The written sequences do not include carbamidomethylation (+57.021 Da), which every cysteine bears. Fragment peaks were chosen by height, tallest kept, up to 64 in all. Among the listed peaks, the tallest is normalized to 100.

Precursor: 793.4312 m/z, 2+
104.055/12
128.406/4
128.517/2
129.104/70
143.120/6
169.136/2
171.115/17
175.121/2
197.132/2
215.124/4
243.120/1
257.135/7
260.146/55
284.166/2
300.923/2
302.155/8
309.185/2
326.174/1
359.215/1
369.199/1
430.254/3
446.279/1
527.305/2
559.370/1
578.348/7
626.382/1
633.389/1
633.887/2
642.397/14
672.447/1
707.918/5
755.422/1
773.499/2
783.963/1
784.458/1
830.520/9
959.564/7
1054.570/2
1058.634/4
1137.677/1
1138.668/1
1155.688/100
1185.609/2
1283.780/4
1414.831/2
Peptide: TSLVMGEETIHLAGK, probability 60%; other, probability 40%
Observed mass: 1584.848 Da
Peak assignments: 104.055 (imm. M) | 284.166 (b3-H2O) | 1054.570 (y10) | 1185.609 (y11)

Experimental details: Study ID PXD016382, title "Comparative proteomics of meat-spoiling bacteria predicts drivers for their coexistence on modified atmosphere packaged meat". Experimental condition: material: bacterial cells; medium: meat simulation medium; time: exponential growth phase. Proteolysis: trypsin. Note that the data were acquired on Q Exactive HF-X with HCD fragmentation.